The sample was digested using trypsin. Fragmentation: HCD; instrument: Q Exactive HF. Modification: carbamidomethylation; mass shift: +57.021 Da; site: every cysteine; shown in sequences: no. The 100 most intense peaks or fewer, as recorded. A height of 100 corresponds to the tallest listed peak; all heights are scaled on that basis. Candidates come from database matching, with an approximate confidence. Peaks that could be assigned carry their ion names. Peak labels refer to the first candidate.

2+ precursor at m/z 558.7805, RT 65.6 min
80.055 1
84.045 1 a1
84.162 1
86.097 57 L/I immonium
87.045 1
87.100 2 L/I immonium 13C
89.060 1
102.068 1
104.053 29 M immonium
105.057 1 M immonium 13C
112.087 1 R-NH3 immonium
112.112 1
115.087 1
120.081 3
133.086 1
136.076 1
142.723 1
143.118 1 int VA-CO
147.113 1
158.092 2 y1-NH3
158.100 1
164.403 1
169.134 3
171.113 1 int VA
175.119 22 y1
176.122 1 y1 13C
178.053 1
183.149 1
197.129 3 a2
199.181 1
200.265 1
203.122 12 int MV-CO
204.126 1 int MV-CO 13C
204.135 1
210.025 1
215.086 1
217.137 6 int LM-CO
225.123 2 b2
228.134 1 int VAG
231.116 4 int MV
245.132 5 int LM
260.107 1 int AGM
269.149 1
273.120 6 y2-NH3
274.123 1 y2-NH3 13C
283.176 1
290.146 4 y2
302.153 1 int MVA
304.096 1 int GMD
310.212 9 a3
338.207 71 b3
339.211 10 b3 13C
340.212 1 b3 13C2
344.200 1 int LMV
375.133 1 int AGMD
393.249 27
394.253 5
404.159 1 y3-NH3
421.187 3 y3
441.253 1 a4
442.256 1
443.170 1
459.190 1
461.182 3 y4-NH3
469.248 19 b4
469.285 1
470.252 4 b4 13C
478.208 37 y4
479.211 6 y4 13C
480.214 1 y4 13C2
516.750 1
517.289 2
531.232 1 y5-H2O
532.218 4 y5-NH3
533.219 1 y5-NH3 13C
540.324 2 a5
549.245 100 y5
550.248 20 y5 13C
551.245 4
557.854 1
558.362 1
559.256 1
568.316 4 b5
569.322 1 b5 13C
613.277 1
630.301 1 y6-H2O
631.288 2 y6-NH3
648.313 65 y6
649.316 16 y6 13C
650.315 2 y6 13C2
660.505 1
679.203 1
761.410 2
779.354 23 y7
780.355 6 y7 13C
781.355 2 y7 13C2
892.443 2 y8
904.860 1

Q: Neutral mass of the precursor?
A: From (m/z − 1.00728) × 2 we get 1115.546 Da.

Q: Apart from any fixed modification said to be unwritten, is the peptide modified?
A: Yes: cyclisation to pyroglutamate on the N-terminus.

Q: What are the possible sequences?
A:
1. [-17.0265]-QLLMVAGMDR [almost certain]

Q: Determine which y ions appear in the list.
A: y1, y2, y3, y4, y5, y6, y7 and y8.